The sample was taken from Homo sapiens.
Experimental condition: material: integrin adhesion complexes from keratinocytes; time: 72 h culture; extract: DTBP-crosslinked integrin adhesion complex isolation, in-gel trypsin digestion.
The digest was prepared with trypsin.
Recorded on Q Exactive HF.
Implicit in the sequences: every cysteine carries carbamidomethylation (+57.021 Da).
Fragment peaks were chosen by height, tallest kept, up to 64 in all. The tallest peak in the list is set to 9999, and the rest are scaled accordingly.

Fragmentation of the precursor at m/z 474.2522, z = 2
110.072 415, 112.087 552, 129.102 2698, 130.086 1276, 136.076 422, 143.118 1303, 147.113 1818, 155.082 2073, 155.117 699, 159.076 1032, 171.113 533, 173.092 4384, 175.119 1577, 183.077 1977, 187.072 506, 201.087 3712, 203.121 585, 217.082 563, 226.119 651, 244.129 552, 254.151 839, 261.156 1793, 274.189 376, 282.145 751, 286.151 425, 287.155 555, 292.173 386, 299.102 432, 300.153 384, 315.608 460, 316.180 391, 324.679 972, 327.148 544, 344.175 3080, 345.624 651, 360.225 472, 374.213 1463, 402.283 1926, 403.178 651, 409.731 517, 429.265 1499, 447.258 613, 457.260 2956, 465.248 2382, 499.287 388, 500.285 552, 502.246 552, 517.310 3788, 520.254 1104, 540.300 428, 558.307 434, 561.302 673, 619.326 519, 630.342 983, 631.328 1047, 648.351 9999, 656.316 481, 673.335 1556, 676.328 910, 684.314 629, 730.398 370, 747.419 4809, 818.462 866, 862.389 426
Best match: EAVMDRVK (0.99)
PTMs: none | Molecular formula: C39H70N12O13S | Monoisotopic mass: 946.4906 Da | Intensity explained: 62% | Backbone bonds with an ion: 6 of 7 | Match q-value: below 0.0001 | Species: Homo sapiens
Assigned peaks: y1 147.11, y3 402.28, y4 517.31, y5 648.35, y5(2+) 324.68, y6 747.42, y6(2+) 374.21, y7 818.46, y7(2+) 409.73, b2 201.09, b3 300.15, y1-H2O 129.10, y1-NH3 130.09, y4-NH3 500.29, y5-H2O 630.34, y5-NH3 631.33, y6-NH3 730.40, b2-H2O 183.08, b3-H2O 282.15, b6-H2O 684.31, a2 173.09, prec-H2O(2+) 465.25, int AV-CO 143.12, int AV 171.11, int MDR 403.18, int VMDR 502.25, imm. R-NH3 112.09